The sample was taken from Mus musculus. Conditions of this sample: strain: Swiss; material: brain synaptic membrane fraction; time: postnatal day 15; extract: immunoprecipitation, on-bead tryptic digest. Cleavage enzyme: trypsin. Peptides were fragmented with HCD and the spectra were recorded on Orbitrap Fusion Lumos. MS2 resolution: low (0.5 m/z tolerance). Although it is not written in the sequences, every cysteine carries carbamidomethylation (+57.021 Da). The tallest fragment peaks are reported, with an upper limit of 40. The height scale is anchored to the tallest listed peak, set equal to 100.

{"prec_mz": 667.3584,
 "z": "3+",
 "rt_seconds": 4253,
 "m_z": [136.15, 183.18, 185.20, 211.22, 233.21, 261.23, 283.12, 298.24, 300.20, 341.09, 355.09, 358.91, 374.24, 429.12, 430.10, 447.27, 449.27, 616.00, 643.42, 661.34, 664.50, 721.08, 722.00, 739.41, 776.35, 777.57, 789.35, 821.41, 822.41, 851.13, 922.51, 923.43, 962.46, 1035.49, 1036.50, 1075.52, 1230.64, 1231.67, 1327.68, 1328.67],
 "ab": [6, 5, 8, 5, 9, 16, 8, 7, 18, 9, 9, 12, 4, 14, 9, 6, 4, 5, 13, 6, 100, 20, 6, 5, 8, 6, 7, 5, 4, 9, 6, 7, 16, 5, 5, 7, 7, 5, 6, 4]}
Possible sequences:
#1 NGQFILPPVDYLPENRK (strong)
PTMs: none
Chemical formula: C92H142N24O26
Precursor mass error: +0.3 ppm
Intensity explained: 55%
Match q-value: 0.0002
Source protein: USP6 N-terminal-like protein (Usp6nl, Q80XC3)
Residues: 707-723
Protein's organism: Mus musculus
Neutral mass: 1999.053 Da
Peak labels:
136.15	immonium Y
283.12	b3-NH3
300.20	b3
429.12	b4-H2O
447.27	b4
616.00	y10^2+
643.42	y5
664.50	y11^2+
721.08	y12^2+
739.41	y6-NH3
851.13	y14^2+
1230.64	y10
1231.67	y10 M+1
1327.68	y11
1328.67	y11 M+1